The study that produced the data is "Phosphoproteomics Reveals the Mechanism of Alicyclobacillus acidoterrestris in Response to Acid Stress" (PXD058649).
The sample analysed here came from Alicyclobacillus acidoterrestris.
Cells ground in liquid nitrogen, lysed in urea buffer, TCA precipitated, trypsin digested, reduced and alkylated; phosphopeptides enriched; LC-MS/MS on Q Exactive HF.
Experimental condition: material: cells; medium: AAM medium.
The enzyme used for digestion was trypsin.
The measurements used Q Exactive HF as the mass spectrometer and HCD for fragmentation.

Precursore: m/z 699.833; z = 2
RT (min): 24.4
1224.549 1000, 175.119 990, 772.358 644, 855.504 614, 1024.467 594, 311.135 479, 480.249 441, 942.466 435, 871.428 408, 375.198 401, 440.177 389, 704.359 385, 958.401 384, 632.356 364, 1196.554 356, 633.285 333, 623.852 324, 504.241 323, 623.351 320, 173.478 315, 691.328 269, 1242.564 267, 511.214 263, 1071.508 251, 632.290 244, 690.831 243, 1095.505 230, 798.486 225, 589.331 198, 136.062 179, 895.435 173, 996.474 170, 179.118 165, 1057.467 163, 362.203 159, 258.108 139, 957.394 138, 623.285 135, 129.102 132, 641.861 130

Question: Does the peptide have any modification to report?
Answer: Yes, it has cyclisation to pyroglutamate on the N-terminus.

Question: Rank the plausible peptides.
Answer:
#1 [Gln->pyro-Glu]-QAQEAVREEAER (firm, 99%)

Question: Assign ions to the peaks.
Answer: 175.119 -> y1 | 258.108 -> int. QE | 311.135 -> b3 | 375.198 -> y3 | 440.177 -> b4 | 480.249 -> y8++ | 504.241 -> y4 | 511.214 -> b5 | 633.285 -> y5 | 690.831 -> parent-H2O++ | 691.328 -> parent-H2O++ isotope | 772.358 -> y6-NH3 | 871.428 -> y7-NH3 | 895.435 -> b8 | 942.466 -> y8-NH3 | 996.474 -> a9 | 1024.467 -> b9 | 1071.508 -> y9-NH3 | 1095.505 -> b10 | 1196.554 -> a11 | 1224.549 -> b11

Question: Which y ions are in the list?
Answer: y1, y3, y4, y5 and y8.

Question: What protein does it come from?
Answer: Small ribosomal subunit protein uS2 (rpsB, T0D3P8), residues 75 to 86.

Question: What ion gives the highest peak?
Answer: For m/z 1224.549, the assignment is b11: the first 11 residues (QAQEAVREEAE), charge 1+.